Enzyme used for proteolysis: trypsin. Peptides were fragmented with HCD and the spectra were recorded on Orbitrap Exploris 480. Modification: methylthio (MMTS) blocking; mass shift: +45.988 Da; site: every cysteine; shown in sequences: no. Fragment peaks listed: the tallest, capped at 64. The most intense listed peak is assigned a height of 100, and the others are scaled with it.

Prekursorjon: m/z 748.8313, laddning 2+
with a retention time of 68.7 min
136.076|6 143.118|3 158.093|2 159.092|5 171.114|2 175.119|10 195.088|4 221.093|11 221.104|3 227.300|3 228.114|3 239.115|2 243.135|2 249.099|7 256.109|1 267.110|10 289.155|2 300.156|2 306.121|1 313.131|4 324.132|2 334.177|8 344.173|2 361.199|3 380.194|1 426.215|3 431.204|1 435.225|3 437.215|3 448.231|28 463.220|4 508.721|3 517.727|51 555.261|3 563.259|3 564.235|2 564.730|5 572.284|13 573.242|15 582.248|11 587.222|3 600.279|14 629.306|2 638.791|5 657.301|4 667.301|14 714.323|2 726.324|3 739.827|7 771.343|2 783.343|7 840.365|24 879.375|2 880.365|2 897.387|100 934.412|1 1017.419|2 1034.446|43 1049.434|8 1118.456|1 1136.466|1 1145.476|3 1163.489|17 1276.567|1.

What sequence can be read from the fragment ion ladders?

Neutral precursor mass: 1495.648 Da, from m/z 748.8313 at charge 2+.

y-ion ladder, read starting at the C-terminus, from H2O plus a proton (19.018):
y1 175.119: +156.101 = R
y2 361.199: +186.080 = W
y3 448.231: +87.032 = S
y4 563.259: +115.028 = D
y5 726.324: +163.065 = Y
y6 783.343: +57.019 = G
y7 840.365: +57.022 = G
y8 897.387: +57.022 = G
y9 1034.446: +137.059 = H
y10 1163.489: +129.043 = E
y11 1276.567: +113.078 = L/I
Beyond the last y ion, up to the whole peptide (MH+): 220.09 = a gap, perhaps G + Y

b-ion ladder, read starting at the N-terminus, from a single proton (1.007):
b2 221.093: +220.086 = a gap, perhaps G + Y
b3 334.177: +113.084 = L/I
b4 463.220: +129.043 = E
b5 600.279: +137.059 = H
b6 657.301: +57.022 = G
b7 714.323: +57.022 = G
b8 771.343: +57.020 = G
b9 934.412: +163.069 = Y
b10 1049.434: +115.022 = D
b11 1136.466: +87.032 = S
MH+ minus water minus the last b ion: 342.18 = a gap, perhaps R + W

From these steps alone: <220.086>LEHGGGYDSWR. L = Leu or Ile.

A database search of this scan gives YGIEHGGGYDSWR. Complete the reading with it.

YG accounts for the 220.086 gap (calc. 220.085).
Whole peptide: calculated 1495.648 Da, measured 1495.648.

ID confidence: 99%
Marked peaks: 175.12 = y1+, 361.20 = y2+, 448.23 = y3+, 563.26 = y4+, 726.32 = y5+, 783.34 = y6+, 840.37 = y7+, 897.39 = y8+, 1034.45 = y9+, 517.73 = y9++, 1163.49 = y10+, 582.25 = y10++, 1276.57 = y11+, 638.79 = y11++, 667.30 = y12++, 221.09 = b2+, 334.18 = b3+, 463.22 = b4+, 600.28 = b5+, 657.30 = b6+, 714.32 = b7+, 771.34 = b8+, 934.41 = b9+, 1049.43 = b10+, 1136.47 = b11+, 158.09 = y1-NH3+, 344.17 = y2-NH3+, 431.20 = y3-NH3+, 879.38 = y8-H2O+, 880.37 = y8-NH3+, 1017.42 = y9-NH3+, 508.72 = y9-H2O++, 1145.48 = y10-H2O+, 573.24 = y10-H2O++, 1118.46 = b11-H2O+, 435.23 = a4+, 572.28 = a5+, 629.31 = a6+, 739.83 = p-H2O++, 143.12 = internal GI-CO, 171.11 = internal GI, 195.09 = internal HG, 239.12 = internal EH-CO, 243.14 = internal IE, 249.10 = internal EH-H2O, 267.11 = internal EH, 300.16 = internal GIE, 306.12 = internal EHG-H2O, 324.13 = internal EHG, 380.19 = internal IEH, 437.22 = internal GIEH, 136.08 = imm(Y), 159.09 = imm(W)